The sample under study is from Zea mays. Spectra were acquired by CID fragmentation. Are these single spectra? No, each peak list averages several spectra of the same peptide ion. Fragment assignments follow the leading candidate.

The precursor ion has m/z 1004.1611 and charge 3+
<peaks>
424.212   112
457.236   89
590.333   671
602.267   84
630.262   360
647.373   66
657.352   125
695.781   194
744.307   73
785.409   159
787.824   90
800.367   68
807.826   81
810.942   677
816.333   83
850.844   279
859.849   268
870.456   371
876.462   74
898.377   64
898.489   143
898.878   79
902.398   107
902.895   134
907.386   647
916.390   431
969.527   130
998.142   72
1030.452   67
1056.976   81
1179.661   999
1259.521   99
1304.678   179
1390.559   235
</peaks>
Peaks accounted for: 424.212 = int LFY | 457.236 = y3 | 590.333 = y10^2 | 602.267 = b5 | 630.262 = b11^2 | 657.352 = y5 | 695.781 = b12^2 | 744.307 = b13^2 | 785.409 = y6 | 787.824 = b14^2 | 800.367 = b7 | 807.826 = b15-NH3^2 | 810.942 = y15^2 | 816.333 = b15^2 | 850.844 = b16-H2O^2 | 859.849 = b16^2 | 876.462 = y16^2 | 898.489 = y7 | 907.386 = b17-H2O^2 | 916.390 = b17^2 | 969.527 = y8 | 998.142 = p-H2O^3 | 1030.452 = b9 | 1056.976 = b20^2 | 1179.661 = y10 | 1259.521 = b11 | 1390.559 = b12
Leading candidate: AVYHMPTTENDMPSGSIPLALQSLFYK
Conf.: 0.99
Other candidates: none in contention
Calculated mass: 3009.4616 Da
Share of listed intensity explained: 86%
Bond coverage: 15 of 26